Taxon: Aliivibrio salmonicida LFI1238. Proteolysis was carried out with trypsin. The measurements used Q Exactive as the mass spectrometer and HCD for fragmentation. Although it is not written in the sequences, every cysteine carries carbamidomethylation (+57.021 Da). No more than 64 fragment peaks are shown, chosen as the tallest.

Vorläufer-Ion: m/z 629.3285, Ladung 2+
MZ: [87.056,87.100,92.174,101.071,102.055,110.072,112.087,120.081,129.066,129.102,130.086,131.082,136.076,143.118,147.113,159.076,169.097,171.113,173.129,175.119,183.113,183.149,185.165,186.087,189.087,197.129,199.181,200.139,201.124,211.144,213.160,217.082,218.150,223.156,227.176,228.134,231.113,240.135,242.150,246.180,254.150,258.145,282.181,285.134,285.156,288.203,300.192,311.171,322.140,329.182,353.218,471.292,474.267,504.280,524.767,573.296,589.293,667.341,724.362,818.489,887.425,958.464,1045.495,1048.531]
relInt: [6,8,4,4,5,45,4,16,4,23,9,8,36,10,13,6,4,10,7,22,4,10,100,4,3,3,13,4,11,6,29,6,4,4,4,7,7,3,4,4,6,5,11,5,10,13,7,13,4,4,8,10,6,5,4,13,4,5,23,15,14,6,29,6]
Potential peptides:
1. VISAYGYSEIR: very strong, 99%
PTMs: none
Formula: C57H88N14O18
Share of listed intensity explained: 53%
Source protein: Histidine--tRNA ligase (hisS, B6EGY8)
Residues whose order the peaks leave open: V1-I2, S8-E9
Assigned peaks:
mz,ion
185.165,a_2
136.076,Y immonium
1045.495,y_9
213.160,b_2
724.362,y_6
175.119,y_1
887.425,y_7
288.203,y_2
282.181,b_3-H2O
201.124,internal-IS
131.082,internal-SA-CO
353.218,b_4-H2O
173.129,internal-IS-CO
300.192,b_3
217.082,internal-SE
958.464,y_8
159.076,internal-SA
667.341,y_5
102.055,E immonium
504.280,y_4
322.140,internal-SAY
112.087,R-NH3 immonium
183.113,internal-IS-H2O
189.087,internal-SE-CO